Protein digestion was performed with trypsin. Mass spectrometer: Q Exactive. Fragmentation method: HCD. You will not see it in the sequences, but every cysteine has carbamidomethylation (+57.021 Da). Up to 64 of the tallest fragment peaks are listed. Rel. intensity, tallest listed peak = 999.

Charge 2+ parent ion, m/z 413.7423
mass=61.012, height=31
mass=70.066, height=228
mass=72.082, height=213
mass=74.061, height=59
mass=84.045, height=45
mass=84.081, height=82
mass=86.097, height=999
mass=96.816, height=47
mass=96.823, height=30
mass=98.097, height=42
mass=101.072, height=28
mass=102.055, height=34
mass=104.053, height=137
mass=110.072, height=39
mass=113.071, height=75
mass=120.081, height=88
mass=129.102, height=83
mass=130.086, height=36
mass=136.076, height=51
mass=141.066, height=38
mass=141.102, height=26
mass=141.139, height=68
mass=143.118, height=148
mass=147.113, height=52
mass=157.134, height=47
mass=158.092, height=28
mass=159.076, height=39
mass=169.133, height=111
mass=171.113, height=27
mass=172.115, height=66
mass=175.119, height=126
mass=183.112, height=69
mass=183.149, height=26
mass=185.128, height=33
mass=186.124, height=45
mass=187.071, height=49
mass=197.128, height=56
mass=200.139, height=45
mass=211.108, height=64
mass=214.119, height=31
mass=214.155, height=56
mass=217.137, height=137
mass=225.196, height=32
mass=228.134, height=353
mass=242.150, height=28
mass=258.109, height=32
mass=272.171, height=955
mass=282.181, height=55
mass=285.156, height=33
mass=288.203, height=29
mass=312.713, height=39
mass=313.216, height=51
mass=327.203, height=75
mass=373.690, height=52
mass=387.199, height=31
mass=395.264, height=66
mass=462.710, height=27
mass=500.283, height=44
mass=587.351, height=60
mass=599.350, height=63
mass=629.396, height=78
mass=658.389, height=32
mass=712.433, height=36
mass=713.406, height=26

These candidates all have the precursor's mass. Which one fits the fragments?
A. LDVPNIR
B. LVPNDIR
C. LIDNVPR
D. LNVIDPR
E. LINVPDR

Answer: D
Matches (b and y ions) = 3 for A, 3 for B, 3 for C, 7 for D and 3 for E.

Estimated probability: 0.99
Ion assignments: 70.066 [Imm-P], 72.082 [Imm-V], 86.097 [Imm-L/I], 158.092 [y1-NH3], 175.119 [y1], 186.124 [int. NV-CO], 200.139 [a2], 211.108 [b2-NH3], 214.119 [int. NV], 228.134 [b2], 272.171 [y2], 327.203 [b3], 387.199 [y3], 500.283 [y4], 599.350 [y5]